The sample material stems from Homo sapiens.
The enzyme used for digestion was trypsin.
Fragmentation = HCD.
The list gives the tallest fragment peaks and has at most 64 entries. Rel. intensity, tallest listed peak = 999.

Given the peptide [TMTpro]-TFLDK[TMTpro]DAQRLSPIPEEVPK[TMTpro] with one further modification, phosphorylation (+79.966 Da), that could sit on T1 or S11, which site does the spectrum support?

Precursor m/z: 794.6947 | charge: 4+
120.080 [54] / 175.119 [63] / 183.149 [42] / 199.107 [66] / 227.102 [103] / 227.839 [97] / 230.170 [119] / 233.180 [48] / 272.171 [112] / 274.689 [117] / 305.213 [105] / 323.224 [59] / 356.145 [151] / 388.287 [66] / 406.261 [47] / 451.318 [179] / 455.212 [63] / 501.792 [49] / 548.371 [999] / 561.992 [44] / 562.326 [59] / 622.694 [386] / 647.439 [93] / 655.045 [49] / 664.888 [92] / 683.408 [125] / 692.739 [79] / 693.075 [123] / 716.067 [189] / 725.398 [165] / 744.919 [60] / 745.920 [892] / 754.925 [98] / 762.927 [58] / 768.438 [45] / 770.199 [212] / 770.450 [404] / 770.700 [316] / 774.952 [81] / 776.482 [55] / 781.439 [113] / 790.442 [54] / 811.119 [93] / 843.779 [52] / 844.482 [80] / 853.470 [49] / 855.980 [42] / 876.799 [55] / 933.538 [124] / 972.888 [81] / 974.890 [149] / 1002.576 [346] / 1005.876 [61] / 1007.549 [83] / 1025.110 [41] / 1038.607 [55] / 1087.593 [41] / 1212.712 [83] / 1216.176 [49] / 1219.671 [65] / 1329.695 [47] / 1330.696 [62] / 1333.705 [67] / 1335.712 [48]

Modification at S11 explains b1 at 406.261, b6++ at 664.888 and b4 at 781.439; modification at T1 does not. S11 is the modified position, so the peptide reads [TMTpro]-TFLDK[TMTpro]DAQRLS[Phospho]PIPEEVPK[TMTpro].

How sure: confident
Ion assignments: 120.080 imm(F), 274.689 y2++, 305.213 tag ion, 356.145 internal PEE, 406.261 b1, 451.318 y1, 455.212 internal PEEV, 501.792 y6++, 548.371 y2, 561.992 b9+++, 562.326 b9+++ isotope, 647.439 y3, 664.888 b6++, 725.398 b13+++, 770.199 prec-H3PO4++++, 770.450 prec-H3PO4++++ isotope, 770.700 prec-H3PO4++++ 2nd isotope, 776.482 y4, 781.439 b4, 790.442 prec-NH3++++, 843.779 b16+++, 876.799 b17+++, 933.538 b11-H3PO4++, 1002.576 y6, 1038.607 b13-H3PO4++, 1087.593 b13++, 1212.712 y8, 1216.176 b16-H3PO4++